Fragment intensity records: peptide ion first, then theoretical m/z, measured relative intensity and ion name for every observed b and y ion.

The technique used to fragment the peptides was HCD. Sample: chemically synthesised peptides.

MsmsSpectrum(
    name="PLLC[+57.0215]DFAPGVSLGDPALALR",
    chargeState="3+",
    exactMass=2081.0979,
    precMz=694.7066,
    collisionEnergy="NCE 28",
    mz=[812.462, 640.414, 817.391, 1012.579, 755.441, 320.711, 971.466, 633.364, 925.547, 1070.534, 746.354, 1157.566, 463.277, 599.286, 175.119, 359.240, 211.144, 288.203, 484.259, 472.324, 506.793, 1442.698, 543.361],
    intensity=[100, 83, 72, 27, 24, 23, 23, 23, 17, 10, 10, 10, 7, 6, 6, 5, 5, 4, 4, 3, 3, 3, 2],
    label=["y8", "y6", "b7", "y10", "y7", "y6²⁺", "b9", "y13²⁺", "y9", "b10", "b6", "b11", "y9²⁺", "b5", "y1", "y3", "b2", "y2", "b4", "y4", "y10²⁺", "b14", "y5"]
)

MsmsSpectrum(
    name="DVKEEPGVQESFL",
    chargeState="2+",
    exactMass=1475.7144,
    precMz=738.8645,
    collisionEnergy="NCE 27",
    mz=[601.283, 876.446, 854.425, 279.170, 623.304, 556.267, 982.484, 1198.559, 491.746, 472.240, 1111.527, 755.357, 599.783, 215.103, 366.202, 427.716, 132.102, 495.245, 343.198, 673.317, 698.336, 1262.626, 1005.489, 1345.627, 722.372, 378.182, 779.393, 1134.531, 631.817, 681.351],
    intensity=[100, 83, 78, 73, 26, 25, 24, 24, 21, 18, 16, 16, 16, 14, 12, 11, 10, 9, 8, 8, 6, 6, 3, 2, 2, 1, 1, 1, 1, 1],
    label=["b5", "y8", "b8", "y2", "y5", "b10²⁺", "b9", "b11", "b9²⁺", "b4", "b10", "b7", "b11²⁺", "b2", "y3", "b8²⁺", "y1", "y4", "b3", "b12²⁺", "b6", "y11", "y9", "b12", "y6", "b7²⁺", "y7", "y10", "y11²⁺", "y12²⁺"]
)

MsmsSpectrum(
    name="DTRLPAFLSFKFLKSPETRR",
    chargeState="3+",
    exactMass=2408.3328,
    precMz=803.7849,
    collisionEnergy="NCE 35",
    mz=[175.119, 962.544, 745.395, 373.183, 658.363, 712.390, 801.425, 873.490, 914.509, 432.268, 1001.541, 1019.086, 1148.610, 217.082, 567.325, 654.357, 486.267, 631.372, 493.791, 437.249, 768.932, 1118.118, 329.685, 986.574, 1133.643, 878.499, 748.423, 876.496, 704.907, 1276.705, 832.980, 457.758, 216.638, 501.274, 401.216, 914.017, 989.543, 331.220],
    intensity=[100, 36, 27, 26, 21, 20, 20, 19, 16, 15, 15, 13, 13, 12, 12, 12, 12, 10, 9, 9, 8, 8, 8, 7, 7, 7, 6, 5, 4, 4, 4, 4, 3, 3, 3, 3, 2, 2],
    label=["y1", "y16²⁺", "y6", "b3", "y5", "b12²⁺", "b7", "y7", "b8", "y3", "b9", "y17²⁺", "b10", "b2", "y9²⁺", "b6", "b4", "y10²⁺", "y8²⁺", "y7²⁺", "b13²⁺", "b19²⁺", "y5²⁺", "y8", "y9", "y14²⁺", "y12²⁺", "b15²⁺", "y11²⁺", "b11", "b14²⁺", "b8²⁺", "y3²⁺", "b9²⁺", "b7²⁺", "y15²⁺", "b17²⁺", "y2"]
)

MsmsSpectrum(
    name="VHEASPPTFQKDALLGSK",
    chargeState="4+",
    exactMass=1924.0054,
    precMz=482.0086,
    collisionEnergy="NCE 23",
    mz=[652.864, 524.246, 467.929, 604.338, 553.814, 404.250, 609.320, 291.166, 237.135, 311.153, 701.390, 704.846, 437.214, 621.299, 761.388, 262.627, 366.177, 703.398, 517.334, 831.493, 588.372, 147.113, 480.280, 669.328, 202.629, 435.578, 410.203, 234.145, 369.545, 359.680, 959.552, 1106.620, 819.400, 219.111, 259.171, 352.203, 416.250, 446.554],
    intensity=[100, 71, 50, 36, 23, 21, 20, 17, 16, 15, 13, 12, 9, 8, 6, 6, 5, 5, 4, 4, 4, 4, 3, 3, 3, 2, 2, 2, 2, 2, 1, 1, 1, 1, 1, 1, 1, 1],
    label=["y12²⁺", "b5", "y13³⁺", "y11²⁺", "y10²⁺", "y4", "y17³⁺", "y3", "b2", "b6²⁺", "y13²⁺", "b13²⁺", "b4", "b6", "b14²⁺", "b5²⁺", "b3", "y7", "y5", "y8", "y6", "y1", "y9²⁺", "b12²⁺", "y4²⁺", "y12³⁺", "b8²⁺", "y2", "y10³⁺", "b7²⁺", "y9", "y10", "b8", "b4²⁺", "y5²⁺", "y7²⁺", "y8²⁺", "b12³⁺"]
)

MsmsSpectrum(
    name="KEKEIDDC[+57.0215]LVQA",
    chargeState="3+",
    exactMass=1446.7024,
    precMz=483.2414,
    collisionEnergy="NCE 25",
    mz=[566.271, 615.805, 509.729, 218.114, 679.835, 1018.451, 628.366, 1131.535, 515.282, 858.420, 743.393, 429.714, 386.240, 317.182, 258.145],
    intensity=[100, 60, 40, 22, 15, 7, 6, 6, 5, 4, 3, 1, 1, 1, 1],
    label=["b9²⁺", "b10²⁺", "b8²⁺", "y2", "b11²⁺", "b8", "b5", "b9", "b4", "b7", "b6", "b7²⁺", "b3", "y3", "b2"]
)

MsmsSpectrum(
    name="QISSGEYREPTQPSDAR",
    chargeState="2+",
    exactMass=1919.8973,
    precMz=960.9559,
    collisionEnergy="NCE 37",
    mz=[246.156, 871.427, 1675.756, 175.119, 545.268, 1000.469, 660.321, 921.442, 242.150, 1376.644, 1050.485, 361.183, 774.374],
    intensity=[100, 19, 16, 15, 11, 6, 6, 5, 5, 4, 3, 3, 2],
    label=["y2", "y8", "b15", "y1", "y5", "y9", "y11²⁺", "b8", "b2", "b12", "b9", "y3", "y7"]
)

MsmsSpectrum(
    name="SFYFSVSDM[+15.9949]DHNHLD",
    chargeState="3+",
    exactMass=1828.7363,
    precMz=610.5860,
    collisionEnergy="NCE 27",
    mz=[798.325, 643.259, 716.794, 235.108, 398.171, 1099.411, 550.209, 599.743, 1285.511, 1012.379, 1198.479, 635.290, 506.693, 897.352, 384.188, 750.317, 247.129, 498.231, 545.239],
    intensity=[100, 96, 90, 62, 31, 29, 26, 20, 14, 8, 7, 6, 5, 5, 5, 5, 5, 3, 2],
    label=["y13²⁺", "y11²⁺", "y12²⁺", "b2", "b3", "y9", "y9²⁺", "y10²⁺", "y11", "y8", "y10", "y5", "y8²⁺", "y7", "y3", "y6", "y2", "y4", "b4"]
)